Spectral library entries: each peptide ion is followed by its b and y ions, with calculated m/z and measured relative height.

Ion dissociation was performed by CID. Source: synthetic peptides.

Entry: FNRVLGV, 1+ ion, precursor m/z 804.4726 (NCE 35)
{262.119, 18} b2|{288.192, 2} y3|{387.260, 3} y4|
{418.220, 100} b3|{517.288, 32} b4|{543.361, 38} y5|
{630.372, 37} b5|{657.404, 11} y6|{687.394, 70} b6

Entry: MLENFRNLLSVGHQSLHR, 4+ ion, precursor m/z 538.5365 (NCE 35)
{245.132, 4} b2|{374.174, 1} b3|{389.209, 1} y6++|
{417.720, 3} y7++|{425.262, 2} y3|{453.219, 2} b7++|
{467.254, 3} y8++|{488.217, 2} b4|{504.598, 1} b13+++|
{506.287, 4} y13+++|{509.761, 8} b8++|{510.770, 26} y9++|
{512.294, 5} y4|{555.310, 4} y14+++|{566.303, 3} b9++|
{567.312, 7} y10++|{576.295, 1} b15+++|{593.324, 13} y15+++|
{623.854, 1} y11++|{635.286, 2} b5|{636.338, 100} y16+++|
{640.353, 4} y5|{659.353, 2} b11++|{674.033, 55} y17+++|
{680.876, 3} y12++|{687.864, 4} b12++|{758.926, 1} y13++

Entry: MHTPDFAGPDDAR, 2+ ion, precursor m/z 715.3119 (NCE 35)
{246.156, 12} y2|{269.107, 31} b2|{361.183, 4} y3|
{370.154, 26} b3|{530.738, 3} y10++|{573.263, 2} y5|
{581.262, 11} y11++|{582.234, 5} b5|{628.256, 1} b12++|
{630.284, 11} y6|{649.792, 6} y12++|{701.321, 9} y7|
{729.302, 1} b6|{800.340, 4} b7|{848.390, 13} y8|
{857.361, 2} b8|{963.417, 2} y9|{1060.469, 100} y10|
{1069.441, 3} b10|{1161.517, 40} y11|{1184.468, 16} b11

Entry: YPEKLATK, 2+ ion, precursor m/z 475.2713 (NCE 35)
{147.113, 3} y1|{248.160, 4} y2|{261.123, 8} b2|
{280.692, 1} y5++|{319.198, 3} y3|{345.213, 4} y6++|
{390.166, 5} b3|{393.740, 100} y7++|{402.219, 4} b7++|
{432.282, 9} y4|{518.261, 3} b4|{560.377, 8} y5|
{631.345, 3} b5|{689.419, 24} y6|{702.382, 5} b6|
{786.472, 20} y7|{803.430, 10} b7

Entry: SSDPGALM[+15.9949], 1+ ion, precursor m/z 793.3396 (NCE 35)
{279.137, 5} y2|{350.174, 1} y3|{407.196, 1} y4|
{504.249, 100} y5|{515.210, 16} b6|{619.276, 18} y6|
{628.294, 73} b7

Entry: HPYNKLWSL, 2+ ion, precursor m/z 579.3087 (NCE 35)
{219.134, 4} y2|{235.119, 36} b2|{380.721, 11} y6++|
{405.213, 7} y3|{470.245, 21} b7++|{510.779, 100} y8++|
{513.761, 25} b8++|{760.435, 11} y6|{923.499, 36} y7|
{939.484, 4} b7|{1020.551, 25} y8

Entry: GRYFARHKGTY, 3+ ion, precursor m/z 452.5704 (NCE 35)
{182.081, 24} y1|{214.130, 2} b2|{283.129, 12} y2|
{340.150, 17} y3|{376.204, 24} b6++|{377.193, 39} b3|
{416.725, 5} y7++|{444.733, 15} b7++|{468.245, 10} y4|
{490.259, 2} y8++|{508.780, 100} b8++|{524.262, 5} b4|
{537.291, 32} b9++|{571.791, 20} y9++|{587.815, 32} b10++|
{595.299, 2} b5|{605.304, 7} y5|{751.400, 2} b6

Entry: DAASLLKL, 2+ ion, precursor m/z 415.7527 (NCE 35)
{132.102, 29} y1|{187.071, 47} b2|{243.686, 2} y4++|
{258.108, 27} b3|{260.197, 30} y2|{322.721, 5} y6++|
{345.140, 14} b4|{350.205, 79} b7++|{358.239, 2} y7++|
{373.281, 30} y3|{458.225, 18} b5|{486.365, 25} y4|
{571.309, 69} b6|{573.397, 66} y5|{644.434, 80} y6|
{699.404, 100} b7

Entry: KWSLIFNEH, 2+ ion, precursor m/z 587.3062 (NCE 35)
{285.119, 4} y2|{315.182, 12} b2|{386.703, 2} y6++|
{399.162, 16} y3|{402.214, 3} b3|{509.771, 2} b8++|
{515.298, 12} b4|{523.259, 7} y8++|{546.231, 57} y4|
{628.382, 30} b5|{659.315, 33} y5|{772.399, 18} y6|
{775.450, 14} b6|{859.431, 92} y7|{889.493, 6} b7|
{1018.536, 45} b8|{1045.510, 100} y8

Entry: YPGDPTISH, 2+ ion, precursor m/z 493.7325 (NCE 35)
{156.077, 8} y1|{243.109, 6} y2|{261.123, 9} b2|
{277.650, 2} y5++|{318.145, 2} b3|{356.193, 2} y3|
{412.201, 100} y8++|{433.172, 40} b4|{457.241, 2} y4|
{554.293, 49} y5|{669.320, 5} y6|{726.342, 30} y7|
{744.356, 4} b7|{823.394, 9} y8|{831.388, 6} b8